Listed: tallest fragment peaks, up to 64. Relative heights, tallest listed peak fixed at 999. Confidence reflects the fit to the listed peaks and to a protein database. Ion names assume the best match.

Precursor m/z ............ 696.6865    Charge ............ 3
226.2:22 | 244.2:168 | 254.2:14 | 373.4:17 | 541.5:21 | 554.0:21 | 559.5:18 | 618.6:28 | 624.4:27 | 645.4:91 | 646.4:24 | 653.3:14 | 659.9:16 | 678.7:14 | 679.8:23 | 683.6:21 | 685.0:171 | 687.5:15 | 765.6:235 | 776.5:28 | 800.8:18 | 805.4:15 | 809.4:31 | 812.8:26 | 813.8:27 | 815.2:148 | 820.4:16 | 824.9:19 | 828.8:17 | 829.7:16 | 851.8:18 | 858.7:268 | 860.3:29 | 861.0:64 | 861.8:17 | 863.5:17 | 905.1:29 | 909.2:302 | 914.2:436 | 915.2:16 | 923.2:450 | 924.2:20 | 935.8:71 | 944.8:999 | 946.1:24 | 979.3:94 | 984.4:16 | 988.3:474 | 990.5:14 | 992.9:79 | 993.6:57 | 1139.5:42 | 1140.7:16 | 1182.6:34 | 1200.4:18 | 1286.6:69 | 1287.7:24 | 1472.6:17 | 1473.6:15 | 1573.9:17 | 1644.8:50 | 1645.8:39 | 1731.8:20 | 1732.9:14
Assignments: y16^2+ = 944.8 | y17^2+ = 988.3 | b16^2+ = 923.2 | b16-H2O^2+ = 914.2 | y15^2+ = 909.2 | y14^2+ = 858.7 | y12^2+ = 765.6 | y2 = 244.2 | y13^2+ = 815.2 | y17-H2O^2+ = 979.3 | b11-H2O = 1182.6 | b14^2+ = 809.4 | y10^2+ = 618.6 | y2-H2O = 226.2 | b6-H2O = 541.5 | y9^2+ = 554.0
Assignment: ISATSVFFESMPYRIDPK
Estimated confidence: secure, 99%
Mods: none
Theoretical neutral mass: 2087.0398 Da
Precursor mass error: -1.0 ppm
Explained intensity: 72%
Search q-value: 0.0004
Neutral mass: 2087.038 Da
Residues the ladder does not order: S10-R14, I15-D16, P17-K18

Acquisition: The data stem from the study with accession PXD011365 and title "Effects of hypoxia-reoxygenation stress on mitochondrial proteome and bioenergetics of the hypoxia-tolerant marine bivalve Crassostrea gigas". The sample was sourced from Magallana gigas. Conditions of this sample: material: gill mitochondria. Peptides were generated by digestion with trypsin. Fragmented using CID. Low-resolution MS/MS; allow 0.5 m/z on fragment masses.